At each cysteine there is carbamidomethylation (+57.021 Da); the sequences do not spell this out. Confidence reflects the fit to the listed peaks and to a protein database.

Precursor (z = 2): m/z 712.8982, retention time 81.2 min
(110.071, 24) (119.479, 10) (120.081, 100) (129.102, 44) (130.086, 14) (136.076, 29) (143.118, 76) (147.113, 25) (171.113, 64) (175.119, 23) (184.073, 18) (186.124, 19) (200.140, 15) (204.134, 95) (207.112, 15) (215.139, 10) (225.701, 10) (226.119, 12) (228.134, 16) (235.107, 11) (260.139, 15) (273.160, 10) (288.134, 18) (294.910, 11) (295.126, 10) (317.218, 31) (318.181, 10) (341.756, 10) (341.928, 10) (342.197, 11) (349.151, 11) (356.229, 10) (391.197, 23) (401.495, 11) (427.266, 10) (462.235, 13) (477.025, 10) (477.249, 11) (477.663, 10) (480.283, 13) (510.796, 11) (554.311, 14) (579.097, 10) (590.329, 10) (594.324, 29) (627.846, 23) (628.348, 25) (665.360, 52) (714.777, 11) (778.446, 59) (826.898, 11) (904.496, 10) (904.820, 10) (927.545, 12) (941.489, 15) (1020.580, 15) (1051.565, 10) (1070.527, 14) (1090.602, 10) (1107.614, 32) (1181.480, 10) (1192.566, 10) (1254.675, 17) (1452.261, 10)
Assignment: AVFSK[GG]LANYIGK
Posterior probability: 0.99
Not ruled out: none found
Formula: C66H105N17O18
Theoretical neutral mass: 1423.7823 Da
Error: -0.4 ppm
Share of listed intensity explained: 69%
Cleavages seen: 10 of 11
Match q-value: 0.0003
Measured neutral mass: 1423.782 Da
Annotated peaks: 120.081 [Imm-F], 129.102 [y1-H2O], 130.086 [y1-NH3], 136.076 [Imm-Y], 143.118 [a2], 147.113 [y1], 171.113 [b2], 186.124 [y2-H2O], 204.134 [y2], 207.112 [internal FS-CO], 235.107 [internal FS], 317.218 [y3], 318.181 [b3], 349.151 [internal ANY], 356.229 [internal K[GG]L], 391.197 [internal NYI], 427.266 [internal K[GG]LA], 462.235 [internal LANY], 477.249 [internal FSK[GG]], 480.283 [y4], 510.796 [y8²⁺], 554.311 [y9²⁺], 590.329 [internal FSK[GG]L], 594.324 [y5], 627.846 [y10²⁺], 628.348 [y10²⁺ isotope], 665.360 [y6], 778.446 [y7], 1020.580 [y8], 1107.614 [y9], 1254.675 [y10]

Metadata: The sample was prepared from Phaffia rhodozyma. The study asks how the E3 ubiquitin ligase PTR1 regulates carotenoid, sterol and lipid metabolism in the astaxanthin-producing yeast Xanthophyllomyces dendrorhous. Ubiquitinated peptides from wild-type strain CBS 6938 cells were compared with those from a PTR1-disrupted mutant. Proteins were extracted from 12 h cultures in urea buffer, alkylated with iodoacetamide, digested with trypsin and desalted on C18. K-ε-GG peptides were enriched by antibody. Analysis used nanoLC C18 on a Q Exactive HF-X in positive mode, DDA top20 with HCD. Conditions of this sample: strain: CBS 6938; material: cells; time: 12 h culture; extract: K-ε-GG ubiquitin remnant peptide enrichment. The sample was digested using trypsin. Instrument: Q Exactive HF-X (fragmentation by HCD).